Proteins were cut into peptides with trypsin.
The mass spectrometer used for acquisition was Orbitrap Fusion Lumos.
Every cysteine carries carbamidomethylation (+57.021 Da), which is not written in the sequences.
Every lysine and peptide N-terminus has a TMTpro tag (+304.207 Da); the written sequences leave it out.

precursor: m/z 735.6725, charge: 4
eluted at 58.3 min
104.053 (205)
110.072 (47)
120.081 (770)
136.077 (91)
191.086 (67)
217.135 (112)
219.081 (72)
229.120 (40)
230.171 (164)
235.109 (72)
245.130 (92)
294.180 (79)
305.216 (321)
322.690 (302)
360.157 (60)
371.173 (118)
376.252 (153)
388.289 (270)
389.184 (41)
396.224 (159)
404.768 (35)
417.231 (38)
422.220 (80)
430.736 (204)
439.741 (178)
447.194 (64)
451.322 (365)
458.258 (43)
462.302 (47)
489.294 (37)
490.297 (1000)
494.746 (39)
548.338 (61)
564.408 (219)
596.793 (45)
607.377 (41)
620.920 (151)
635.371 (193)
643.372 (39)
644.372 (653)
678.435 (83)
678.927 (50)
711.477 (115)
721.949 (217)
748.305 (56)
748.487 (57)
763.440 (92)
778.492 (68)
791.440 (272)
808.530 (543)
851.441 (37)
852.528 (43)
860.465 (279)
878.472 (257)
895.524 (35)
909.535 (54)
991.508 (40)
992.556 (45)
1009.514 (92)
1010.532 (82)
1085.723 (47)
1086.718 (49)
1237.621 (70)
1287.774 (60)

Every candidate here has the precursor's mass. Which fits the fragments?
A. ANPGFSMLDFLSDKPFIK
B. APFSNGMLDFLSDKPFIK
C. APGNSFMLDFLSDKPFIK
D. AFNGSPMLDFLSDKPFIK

Option: A; peptide: ANPGFSMLDFLSDKPFIK.

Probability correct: 99%
Peak identities: 104.053 immonium M, 120.081 immonium F, 191.086 int. SM-CO, 217.135 int. PF-CO, 219.081 int. SM, 229.120 int. LD, 235.109 int. FS, 245.130 int. PF, 305.216 cleaved tag, 360.157 int. MLD, 376.252 b1, 389.184 int. PGFS, 404.768 y4(2+), 447.194 int. SMLD, 451.322 y1, 462.302 a2, 490.297 b2, 548.338 int. DK, 564.408 y2, 620.920 y5(2+), 635.371 int. SDK, 644.372 b4, 678.435 y6(2+), 711.477 y3, 721.949 y7(2+), 763.440 a5, 778.492 y8(2+), 791.440 b5, 808.530 y4, 860.465 b6-H2O, 878.472 b6, 909.535 y10(2+), 991.508 b7-H2O, 1009.514 b7, 1237.621 b9